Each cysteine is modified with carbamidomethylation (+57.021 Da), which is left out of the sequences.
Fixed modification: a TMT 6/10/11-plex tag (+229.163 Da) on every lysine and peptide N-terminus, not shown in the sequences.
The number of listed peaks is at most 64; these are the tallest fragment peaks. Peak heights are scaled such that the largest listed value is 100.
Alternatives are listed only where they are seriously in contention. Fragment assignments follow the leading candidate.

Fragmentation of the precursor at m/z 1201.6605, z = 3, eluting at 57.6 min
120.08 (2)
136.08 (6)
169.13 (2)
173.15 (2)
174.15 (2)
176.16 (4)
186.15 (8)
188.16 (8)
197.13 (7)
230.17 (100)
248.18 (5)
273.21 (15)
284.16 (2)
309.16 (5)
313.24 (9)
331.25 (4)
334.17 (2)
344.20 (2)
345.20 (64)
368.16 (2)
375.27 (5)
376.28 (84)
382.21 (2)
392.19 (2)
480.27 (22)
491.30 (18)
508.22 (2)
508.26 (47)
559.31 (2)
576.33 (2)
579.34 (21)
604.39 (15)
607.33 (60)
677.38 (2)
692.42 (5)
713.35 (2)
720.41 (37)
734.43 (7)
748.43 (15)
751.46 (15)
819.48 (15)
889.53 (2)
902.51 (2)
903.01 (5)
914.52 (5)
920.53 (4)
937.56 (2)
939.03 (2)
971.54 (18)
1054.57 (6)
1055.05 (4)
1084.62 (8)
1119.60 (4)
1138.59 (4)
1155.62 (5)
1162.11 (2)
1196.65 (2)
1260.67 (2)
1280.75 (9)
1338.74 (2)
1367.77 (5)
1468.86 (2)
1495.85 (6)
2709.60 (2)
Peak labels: imm F = 120.08, imm Y = 136.08, int(PV-CO) = 169.13, int(PV) = 197.13, intact tag = 230.17, int(SPV) = 284.16, int(PPN) = 309.16, int(IGY) = 334.17, b1 = 345.20, int(GYF) = 368.16, y1 = 376.28, a2 = 480.27, y2 = 491.30, b2 = 508.26, int(W[Dioxidation]K) = 576.33, a3 = 579.34, y3 = 604.39, b3 = 607.33, int(TW[Dioxidation]K) = 677.38, a4 = 692.42, b4 = 720.41, y4-NH3 = 734.43, b8(2+) = 748.43, y4 = 751.46, b5 = 819.48, b11(2+) = 902.51, y5 = 914.52, b6 = 920.53, y6 = 971.54, y17(2+) = 1054.57, y7 = 1084.62, b7 = 1138.59, b16(2+) = 1162.11, y9 = 1280.75, y10 = 1367.77, b8 = 1495.85
Best match: DYVIVTW[Dioxidation]KPPNTTTESPVIGYFIDK
Confidence in the match: 0.90
Elemental formula: C160[13C]12H263N32[15N]3O48; Monoisotopic mass: 3601.9528 Da; Matched intensity: 86%; Bond coverage: 18 of 24; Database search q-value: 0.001; Protein match: Myomesin 2 (Myom2, Q14BI5); Location: 397-421; Order not fixed by the main ion series: P9-N11, T12-E15, P17-V18

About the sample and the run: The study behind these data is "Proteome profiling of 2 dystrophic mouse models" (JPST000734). Sample from Mus musculus. Recorded for this sample: strain: C57BL/6 background; material: tibialis anterior muscle; health: mixed: healthy and Duchenne muscular dystrophy models; time: 80 weeks of age; multiplexed genotypes: wild type, mdx, mdx52 (3 mice each); fraction: IEF fraction 53. Digestion was done with trypsin. Spectra were acquired by HCD fragmentation; the instrument was Q Exactive.